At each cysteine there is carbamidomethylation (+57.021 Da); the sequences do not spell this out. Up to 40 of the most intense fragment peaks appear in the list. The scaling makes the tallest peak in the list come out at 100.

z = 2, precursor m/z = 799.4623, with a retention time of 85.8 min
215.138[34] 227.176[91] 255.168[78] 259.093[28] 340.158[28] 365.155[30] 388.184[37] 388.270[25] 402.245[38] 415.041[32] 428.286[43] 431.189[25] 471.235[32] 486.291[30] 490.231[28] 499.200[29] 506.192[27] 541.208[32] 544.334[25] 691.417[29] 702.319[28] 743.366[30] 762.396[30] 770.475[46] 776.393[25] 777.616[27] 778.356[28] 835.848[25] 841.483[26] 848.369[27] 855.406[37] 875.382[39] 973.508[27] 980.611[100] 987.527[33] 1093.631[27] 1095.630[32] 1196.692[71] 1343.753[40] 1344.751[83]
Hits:
- (ac)-LVFTDPIQTLAPIK: 40%
Peak identities: y9 at 980.611; a2 at 227.176; b2 at 255.168; y11 at 1196.692; y7 at 770.475; y4 at 428.286; y12 at 1343.753; b3 at 402.245; y10 at 1095.630

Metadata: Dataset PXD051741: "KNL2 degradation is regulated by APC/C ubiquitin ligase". This one is from Arabidopsis thaliana. Proteolytic enzyme: trypsin. Instrument used: maXis.